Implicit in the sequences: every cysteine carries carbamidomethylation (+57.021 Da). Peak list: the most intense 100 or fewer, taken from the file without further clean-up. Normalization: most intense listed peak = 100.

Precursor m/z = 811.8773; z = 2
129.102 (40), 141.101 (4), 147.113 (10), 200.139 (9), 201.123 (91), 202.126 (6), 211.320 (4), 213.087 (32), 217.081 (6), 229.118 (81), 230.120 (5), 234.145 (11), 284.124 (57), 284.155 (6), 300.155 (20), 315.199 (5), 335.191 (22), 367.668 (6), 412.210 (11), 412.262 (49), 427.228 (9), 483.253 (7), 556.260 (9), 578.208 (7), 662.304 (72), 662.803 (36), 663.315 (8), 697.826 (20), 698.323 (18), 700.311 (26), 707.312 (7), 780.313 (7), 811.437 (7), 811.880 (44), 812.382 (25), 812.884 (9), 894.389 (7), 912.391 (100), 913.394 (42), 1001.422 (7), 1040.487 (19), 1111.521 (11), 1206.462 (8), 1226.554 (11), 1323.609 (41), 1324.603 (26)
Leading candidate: DIAPDAKPDYSDTSK (prob. 99%)
Modifications: none
Elemental formula: C69H107N17O28
Theoretical neutral mass: 1621.7471 Da
Mass error: -4.4 ppm
Matched intensity: 86%
Bonds covered: 10 of 14
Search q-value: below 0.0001
Order taken from the database: D1-I2, P8-D9, Y10-D12
Assignments: 912.391 y8; 201.123 a2; 229.118 b2; 662.304 y12(2+); 284.124 int(APD); 811.880 prec(2+); 913.394 y8 M+1; 1323.609 y12; 129.102 y1-H2O; 662.803 y12(2+) M+1; 213.087 int(PD); 700.311 y6; 1324.603 y12 M+1; 812.382 prec(2+) M+1; 335.191 y3; 697.826 y13(2+); 300.155 b3; 1040.487 y9; 698.323 y13(2+) M+1; 1111.521 y10; 234.145 y2; 1226.554 y11; 147.113 y1; 200.139 int(AK); 556.260 y10(2+); 812.884 prec(2+) M+2; 894.389 y8-H2O; 578.208 int(PDYSD); 202.126 a2 M+1; 217.081 int(DT); 230.120 b2 M+1

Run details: Origin (species): Phaeocystis antarctica. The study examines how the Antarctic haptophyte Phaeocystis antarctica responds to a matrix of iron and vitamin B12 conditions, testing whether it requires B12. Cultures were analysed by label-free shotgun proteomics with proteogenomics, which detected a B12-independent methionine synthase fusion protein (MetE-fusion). Tryptic digests of culture proteins; trap and C18 reverse-phase nano-LC (140 min gradient) on a Q Exactive Orbitrap, data-dependent top-10 MS2, label-free. Enzyme used for proteolysis: trypsin. Instrument = Q Exactive.